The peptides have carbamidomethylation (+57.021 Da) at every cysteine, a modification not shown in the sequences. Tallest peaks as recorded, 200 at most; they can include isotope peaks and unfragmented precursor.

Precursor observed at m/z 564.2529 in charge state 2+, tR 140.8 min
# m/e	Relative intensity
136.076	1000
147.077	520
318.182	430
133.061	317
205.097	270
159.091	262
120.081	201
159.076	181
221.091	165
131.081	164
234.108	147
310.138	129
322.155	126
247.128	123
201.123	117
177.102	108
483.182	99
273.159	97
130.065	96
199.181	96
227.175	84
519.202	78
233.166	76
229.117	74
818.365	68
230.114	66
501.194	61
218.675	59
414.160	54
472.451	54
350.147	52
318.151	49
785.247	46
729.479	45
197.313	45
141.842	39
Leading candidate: SAASDSIWYGA
Reliability: confident, 99%
PTMs: none; Formula: C50H70N12O18; Error: -1.6 ppm; Explained intensity: 54%; Bond coverage: 5 of 10; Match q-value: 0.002; From protein: Chlorophyll a-b binding protein, chloroplastic (LOC112281126, A9RJS3); Residues: 44-54; Organism: Physcomitrium patens; Measured neutral mass: 1126.491 Da; Cleavage: one end was not made by the enzyme
Ion assignments:
131.081 a2
136.076 Y immonium
147.077 y2
159.076 b2
159.091 W immonium
201.123 int SI
221.091 int YG
230.114 b3
310.138 y3
322.155 int WY-CO
350.147 int WY
414.160 b5-H2O
501.194 b6-H2O
519.202 b6
818.365 b8

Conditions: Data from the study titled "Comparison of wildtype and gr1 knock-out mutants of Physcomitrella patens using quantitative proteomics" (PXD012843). The material is from Physcomitrium patens. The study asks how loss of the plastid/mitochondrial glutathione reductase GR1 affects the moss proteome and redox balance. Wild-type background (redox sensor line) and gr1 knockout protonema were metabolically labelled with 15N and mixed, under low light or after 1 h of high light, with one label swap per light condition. The sample: material: protonema; treatment: low light; mixed genotypes: wild type background (plastid roGFP2 sensor line) and gr1 knockout. Proteolytic enzyme: trypsin. The measurements used Q Exactive as the mass spectrometer and HCD for fragmentation.